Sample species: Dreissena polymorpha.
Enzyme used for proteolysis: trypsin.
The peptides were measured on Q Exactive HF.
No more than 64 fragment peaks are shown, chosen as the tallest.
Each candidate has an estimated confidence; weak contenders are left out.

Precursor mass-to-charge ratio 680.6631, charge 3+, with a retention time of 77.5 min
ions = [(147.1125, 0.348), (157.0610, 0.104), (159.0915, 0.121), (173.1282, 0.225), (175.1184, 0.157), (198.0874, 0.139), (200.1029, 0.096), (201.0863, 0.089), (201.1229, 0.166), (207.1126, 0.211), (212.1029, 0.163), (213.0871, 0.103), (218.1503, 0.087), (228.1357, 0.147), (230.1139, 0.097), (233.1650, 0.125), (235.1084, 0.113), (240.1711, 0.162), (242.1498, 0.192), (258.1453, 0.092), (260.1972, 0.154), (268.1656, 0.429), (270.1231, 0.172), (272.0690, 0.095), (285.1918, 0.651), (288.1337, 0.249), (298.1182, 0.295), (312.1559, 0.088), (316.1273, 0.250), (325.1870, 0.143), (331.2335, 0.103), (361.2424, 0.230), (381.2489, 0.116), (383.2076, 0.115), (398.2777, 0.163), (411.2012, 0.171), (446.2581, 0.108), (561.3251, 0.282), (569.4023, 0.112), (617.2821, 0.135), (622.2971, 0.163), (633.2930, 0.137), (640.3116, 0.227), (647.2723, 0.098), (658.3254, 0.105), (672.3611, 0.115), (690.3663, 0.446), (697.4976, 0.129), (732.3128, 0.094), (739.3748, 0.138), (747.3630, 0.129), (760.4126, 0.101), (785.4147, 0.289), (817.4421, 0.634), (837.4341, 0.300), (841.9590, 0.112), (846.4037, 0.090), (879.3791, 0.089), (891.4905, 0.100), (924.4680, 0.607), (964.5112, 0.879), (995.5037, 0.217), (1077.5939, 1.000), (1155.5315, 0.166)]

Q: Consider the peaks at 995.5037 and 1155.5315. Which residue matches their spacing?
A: With a residue mass of 160.0306, cysteine (C) with carbamidomethylation matches the gap of 160.0278.

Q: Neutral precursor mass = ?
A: Evaluating 3 × (m/z − 1.00728) gives 2038.967 Da.

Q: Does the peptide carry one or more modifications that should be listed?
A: Yes, record carbamidomethylation on C8.

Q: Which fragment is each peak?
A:
| m/z | ion |
|---|---|
| 147.1125 | y1 |
| 159.0915 | immonium W |
| 260.1972 | y2 |
| 288.1337 | a2 |
| 298.1182 | b2-H2O |
| 316.1273 | b2 |
| 361.2424 | y3 |
| 411.2012 | b3-H2O |
| 561.3251 | y5 |
| 633.2930 | y11-H2O^2 |
| 640.3116 | b5-H2O |
| 658.3254 | b5 |
| 672.3611 | y6-H2O |
| 690.3663 | y6 |
| 739.3748 | b6-H2O |
| 837.4341 | y7 |
| 924.4680 | y8 |
| 995.5037 | y9 |
| 1155.5315 | y10 |

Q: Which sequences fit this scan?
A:
#1 EWLQTVQC(cam)ASFEAETIK - 0.99

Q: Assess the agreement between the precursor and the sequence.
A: Against the calculated m/z of 680.6629, the error is +0.2 ppm.

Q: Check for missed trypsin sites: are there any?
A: Missed sites: 0.